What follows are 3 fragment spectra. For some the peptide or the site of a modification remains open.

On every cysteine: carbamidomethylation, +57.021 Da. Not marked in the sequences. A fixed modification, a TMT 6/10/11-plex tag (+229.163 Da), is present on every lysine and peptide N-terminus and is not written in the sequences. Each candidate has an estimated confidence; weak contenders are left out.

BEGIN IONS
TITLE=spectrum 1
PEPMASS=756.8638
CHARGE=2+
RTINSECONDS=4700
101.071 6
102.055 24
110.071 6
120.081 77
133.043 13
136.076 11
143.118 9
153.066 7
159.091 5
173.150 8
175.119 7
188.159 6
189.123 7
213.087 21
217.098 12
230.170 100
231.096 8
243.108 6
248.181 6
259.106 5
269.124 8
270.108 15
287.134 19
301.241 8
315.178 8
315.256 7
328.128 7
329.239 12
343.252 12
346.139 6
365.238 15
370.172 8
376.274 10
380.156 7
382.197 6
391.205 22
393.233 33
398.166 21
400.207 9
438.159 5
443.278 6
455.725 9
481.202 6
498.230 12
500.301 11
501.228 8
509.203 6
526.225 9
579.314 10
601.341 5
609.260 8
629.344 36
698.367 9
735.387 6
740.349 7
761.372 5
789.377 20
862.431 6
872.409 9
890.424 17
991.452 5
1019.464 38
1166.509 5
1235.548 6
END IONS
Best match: VNGECTEFSAVA, probability 0.99
Fragment matches:
  189.123 y(2)
  329.239 b(1)
  443.278 b(2)
  500.301 b(3)
  629.344 b(4)
  789.377 b(5)
  890.424 b(6)
  1019.464 b(7)
  872.409 b(6)-H2O
  1235.548 b(9)-H2O
  301.241 a(1)
  862.431 a(6)
  102.055 Imm-E
  120.081 Imm-F
  133.043 Imm-C(cam)
  230.170 whole tag

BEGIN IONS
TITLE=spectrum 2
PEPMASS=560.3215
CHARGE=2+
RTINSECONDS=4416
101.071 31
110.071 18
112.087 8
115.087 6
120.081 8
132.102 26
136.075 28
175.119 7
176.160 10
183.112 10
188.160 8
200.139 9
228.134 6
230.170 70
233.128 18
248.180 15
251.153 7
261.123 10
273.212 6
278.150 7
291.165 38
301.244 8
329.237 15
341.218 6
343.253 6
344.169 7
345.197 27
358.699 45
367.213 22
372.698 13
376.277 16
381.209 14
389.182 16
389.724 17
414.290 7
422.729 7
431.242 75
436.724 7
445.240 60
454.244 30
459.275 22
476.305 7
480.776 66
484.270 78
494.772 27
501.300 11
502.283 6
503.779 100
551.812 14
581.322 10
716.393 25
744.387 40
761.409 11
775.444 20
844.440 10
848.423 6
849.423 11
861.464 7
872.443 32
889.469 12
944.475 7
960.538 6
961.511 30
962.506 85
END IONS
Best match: DRPYQVL, probability 0.90
Fragment matches:
  132.102 y(1)
  775.444 y(6)
  345.197 b(1)
  501.300 b(2)
  761.409 b(4)
  381.209 b(4)(2+)
  889.469 b(5)
  445.240 b(5)(2+)
  494.772 b(6)(2+)
  341.218 y(3)-H2O
  484.270 b(2)-NH3
  581.322 b(3)-NH3
  744.387 b(4)-NH3
  372.698 b(4)-NH3(2+)
  872.443 b(5)-NH3
  436.724 b(5)-NH3(2+)
  551.812 p-NH3(2+)
  389.182 int PYQ
  101.071 Imm-Q
  112.087 Imm-R-NH3
  136.075 Imm-Y
  230.170 whole tag

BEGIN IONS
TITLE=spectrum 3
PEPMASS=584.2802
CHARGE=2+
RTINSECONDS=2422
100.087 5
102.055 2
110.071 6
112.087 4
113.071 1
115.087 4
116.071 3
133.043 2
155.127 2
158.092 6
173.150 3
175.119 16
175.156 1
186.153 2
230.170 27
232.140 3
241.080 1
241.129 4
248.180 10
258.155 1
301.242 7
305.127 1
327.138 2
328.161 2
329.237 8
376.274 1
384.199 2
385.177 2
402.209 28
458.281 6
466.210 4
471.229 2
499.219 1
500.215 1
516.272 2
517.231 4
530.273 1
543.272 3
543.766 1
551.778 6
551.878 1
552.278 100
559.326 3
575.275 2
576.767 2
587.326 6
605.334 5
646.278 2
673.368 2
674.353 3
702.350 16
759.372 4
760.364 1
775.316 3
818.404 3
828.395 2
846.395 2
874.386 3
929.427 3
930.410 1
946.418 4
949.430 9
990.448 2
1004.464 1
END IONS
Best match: VEEDGSM[Oxidation]R, probability 0.80; else VEEN[Deamidated]GSM[Oxidation]R, probability 0.10
Another sequence also explains some of the peaks.
Fragment matches, taking the likeliest candidate:
  175.119 y(1)
  466.210 y(4)
  329.237 b(1)
  458.281 b(2)
  587.326 b(3)
  702.350 b(4)
  759.372 b(5)
  846.395 b(6)
  158.092 y(1)-NH3
  258.155 y(2)-CH4SO
  305.127 y(2)-NH3
  402.209 y(4)-CH4SO
  646.278 y(6)-CH4SO
  775.316 y(7)-CH4SO
  828.395 b(6)-H2O
  301.242 a(1)
  559.326 a(3)
  674.353 a(4)
  818.404 a(6)
  552.278 p-CH4SO(2+)
  575.275 p-H2O(2+)
  102.055 Imm-E
  112.087 Imm-R-NH3
  230.170 whole tag

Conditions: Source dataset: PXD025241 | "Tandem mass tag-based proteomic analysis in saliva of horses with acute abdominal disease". The sample material stems from Equus caballus. Saliva collected by Salivette; acetone precipitation, DTT reduction, iodoacetamide alkylation, trypsin digestion, TMT 6-plex labelling with pooled internal standard; nano-LC (UltiMate 3000 RSLCnano) with Q Exactive Plus MS/MS. The digest was prepared with trypsin. Instrument of acquisition: Q Exactive Plus.